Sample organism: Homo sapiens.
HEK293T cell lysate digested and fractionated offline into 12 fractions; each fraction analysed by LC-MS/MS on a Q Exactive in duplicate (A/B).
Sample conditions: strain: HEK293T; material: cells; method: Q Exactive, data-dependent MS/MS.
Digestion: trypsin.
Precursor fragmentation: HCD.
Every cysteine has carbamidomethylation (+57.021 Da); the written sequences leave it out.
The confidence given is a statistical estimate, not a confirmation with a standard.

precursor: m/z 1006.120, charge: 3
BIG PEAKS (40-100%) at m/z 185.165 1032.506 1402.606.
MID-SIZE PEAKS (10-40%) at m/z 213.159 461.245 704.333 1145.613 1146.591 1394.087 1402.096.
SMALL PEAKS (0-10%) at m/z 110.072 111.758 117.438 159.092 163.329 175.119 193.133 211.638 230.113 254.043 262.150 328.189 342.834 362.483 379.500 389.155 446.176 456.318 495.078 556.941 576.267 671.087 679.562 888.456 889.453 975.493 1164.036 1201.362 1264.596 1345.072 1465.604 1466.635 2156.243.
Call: VIDCDSSEAYANHSSSFIGSALQDQASR as its M+1 isotope
Match confidence: 0.85
Calculated mass: 3014.3312 Da
Share of listed intensity explained: 68%
Bonds covered: 11 of 27
From protein: Fanconi anemia group A protein (FANCA, O15360)
Residues: 77-104
Residues the ladder does not order: V1-I2, C4-F17, A21-L22, Q25-A26
What each peak is: 110.072 -> immonium H, 175.119 -> y1, 185.165 -> a2, 213.159 -> b2, 262.150 -> y2, 328.189 -> b3, 461.245 -> y4, 576.267 -> y5, 704.333 -> y6, 888.456 -> y8, 889.453 -> y8 isotope, 975.493 -> y9, 1032.506 -> y10, 1145.613 -> y11, 1402.096 -> y26++, 1402.606 -> y26++ isotope